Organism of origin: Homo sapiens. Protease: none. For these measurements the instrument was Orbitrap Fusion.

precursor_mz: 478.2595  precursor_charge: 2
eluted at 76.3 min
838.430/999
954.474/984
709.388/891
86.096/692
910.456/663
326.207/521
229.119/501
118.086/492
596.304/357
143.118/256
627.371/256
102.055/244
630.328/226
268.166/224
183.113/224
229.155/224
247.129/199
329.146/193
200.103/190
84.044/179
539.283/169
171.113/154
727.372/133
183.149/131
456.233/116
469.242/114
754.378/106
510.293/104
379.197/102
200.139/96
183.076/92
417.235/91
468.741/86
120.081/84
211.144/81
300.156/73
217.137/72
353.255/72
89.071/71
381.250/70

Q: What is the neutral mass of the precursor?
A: 954.504 Da, which is the difference m/z − 1.00728 multiplied by 2.

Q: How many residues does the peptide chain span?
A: 9 residues long.

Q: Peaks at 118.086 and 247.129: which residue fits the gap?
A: Gap: 129.043 | Match: glutamate (E) | Residue mass: 129.043

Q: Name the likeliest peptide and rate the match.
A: AQEPLGLEV
Conf.: confident
Alternative assignments: none close

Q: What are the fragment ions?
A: 84.044 = Imm-E-18, 86.096 = Imm-L/I, 102.055 = Imm-E, 118.086 = y1, 143.118 = int LG-28, 171.113 = int LG, 183.076 = b2-17, 183.149 = int PL-28, 200.103 = b2, 211.144 = int PL, 229.119 = y2-18, 247.129 = y2, 268.166 = int PLG, 300.156 = int GLE, 329.146 = b3, 381.250 = int PLGL, 417.235 = y4, 510.293 = int PLGLE, 539.283 = b5, 596.304 = b6, 627.371 = y6, 709.388 = b7, 838.430 = b8

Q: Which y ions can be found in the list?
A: y1, y2, y4 and y6.

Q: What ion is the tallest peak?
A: The peak at m/z 838.430 comes from b8, that is, the first 8 residues (AQEPLGLE), charge 1+.

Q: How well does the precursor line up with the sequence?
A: Expected m/z 478.2584; deviation +2.3 ppm.